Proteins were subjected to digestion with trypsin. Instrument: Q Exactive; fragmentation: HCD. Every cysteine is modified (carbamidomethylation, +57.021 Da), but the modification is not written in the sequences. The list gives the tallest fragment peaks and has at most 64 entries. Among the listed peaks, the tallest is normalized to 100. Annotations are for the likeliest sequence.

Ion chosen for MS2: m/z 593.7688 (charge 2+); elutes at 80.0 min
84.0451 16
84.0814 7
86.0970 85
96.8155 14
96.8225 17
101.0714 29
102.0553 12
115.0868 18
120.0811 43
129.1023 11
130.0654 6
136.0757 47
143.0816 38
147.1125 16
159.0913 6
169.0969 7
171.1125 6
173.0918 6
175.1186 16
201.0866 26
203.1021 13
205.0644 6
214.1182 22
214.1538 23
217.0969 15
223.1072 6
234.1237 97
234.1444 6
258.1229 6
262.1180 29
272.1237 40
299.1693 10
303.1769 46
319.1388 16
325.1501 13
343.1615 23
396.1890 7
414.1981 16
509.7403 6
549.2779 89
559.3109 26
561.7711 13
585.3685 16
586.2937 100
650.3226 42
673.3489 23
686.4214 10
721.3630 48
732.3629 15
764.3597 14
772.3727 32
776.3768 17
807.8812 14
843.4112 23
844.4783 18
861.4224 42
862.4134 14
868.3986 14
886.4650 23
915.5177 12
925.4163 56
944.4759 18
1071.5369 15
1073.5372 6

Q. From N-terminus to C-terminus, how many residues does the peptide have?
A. 11 amino acid residues.

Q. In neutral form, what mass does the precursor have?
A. By the relation M = (m/z − 1.00728) × 2, M is 1185.523 Da.

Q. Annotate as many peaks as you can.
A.
120.0811 imm(F)
136.0757 imm(Y)
175.1186 y1
234.1237 a2
262.1180 b2
319.1388 b3
549.2779 y5
561.7711 precursor-CH4SO^2+
650.3226 y6
721.3630 y7
861.4224 y9-CH4SO
868.3986 y8
925.4163 y9

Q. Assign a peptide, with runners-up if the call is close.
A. NFGM(+15.99)ATPGGYR - 99%
Probably mixed in: AAAEAWPADQR (2+), giving b2 143.0816, b3 214.1182, y2 303.1769, b4 343.1615, b5 414.1981, y5 586.2937, y6 772.3727, y7 843.4112